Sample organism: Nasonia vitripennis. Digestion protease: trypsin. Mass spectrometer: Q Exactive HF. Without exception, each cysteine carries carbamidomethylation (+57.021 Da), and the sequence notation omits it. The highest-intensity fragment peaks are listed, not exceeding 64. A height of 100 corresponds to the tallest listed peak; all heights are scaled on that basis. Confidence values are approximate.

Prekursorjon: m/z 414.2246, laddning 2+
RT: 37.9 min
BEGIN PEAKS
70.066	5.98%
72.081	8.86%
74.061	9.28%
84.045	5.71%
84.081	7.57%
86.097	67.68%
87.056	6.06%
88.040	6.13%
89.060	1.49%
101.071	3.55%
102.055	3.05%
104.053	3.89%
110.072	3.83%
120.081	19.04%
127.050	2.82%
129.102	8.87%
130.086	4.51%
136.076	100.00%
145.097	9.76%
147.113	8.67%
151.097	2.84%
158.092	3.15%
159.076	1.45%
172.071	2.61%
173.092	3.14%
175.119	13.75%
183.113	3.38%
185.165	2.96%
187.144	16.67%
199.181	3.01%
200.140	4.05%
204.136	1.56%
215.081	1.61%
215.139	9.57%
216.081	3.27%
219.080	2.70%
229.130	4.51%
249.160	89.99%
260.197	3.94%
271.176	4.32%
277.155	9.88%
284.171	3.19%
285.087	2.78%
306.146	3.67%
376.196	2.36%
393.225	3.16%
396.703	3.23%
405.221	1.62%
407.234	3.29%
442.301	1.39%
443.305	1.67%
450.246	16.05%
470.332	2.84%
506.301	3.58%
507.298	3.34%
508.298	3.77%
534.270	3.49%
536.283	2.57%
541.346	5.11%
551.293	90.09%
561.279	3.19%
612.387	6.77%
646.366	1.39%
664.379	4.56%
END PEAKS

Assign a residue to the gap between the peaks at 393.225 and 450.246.
The spacing comes out at 57.021. That corresponds to glycine (G), residue mass 57.021.

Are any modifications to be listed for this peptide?
None.

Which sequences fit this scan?
YITGFAR 99%

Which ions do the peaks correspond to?
74.061	imm T
86.097	imm L/I
120.081	imm F
136.076	imm Y
158.092	y1-NH3
159.076	internal TG
175.119	y1
187.144	internal IT-CO
215.139	internal IT
229.130	y2-NH3
249.160	a2
277.155	b2
306.146	internal TGF
376.196	y3-NH3
393.225	y3
405.221	precursor-H2O 2+
450.246	y4
534.270	y5-NH3
551.293	y5
646.366	y6-H2O
664.379	y6

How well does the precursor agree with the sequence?
Taking 414.2241 as the calculated m/z, the error equals +1.1 ppm.

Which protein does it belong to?
Enoyl-CoA delta isomerase 1, mitochondrial (A0A7M7Q8H0), residues 246 to 252 (shared; other genes: 1).

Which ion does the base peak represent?
At m/z 136.076 the ion is imm Y, which denotes the immonium ion of tyrosine.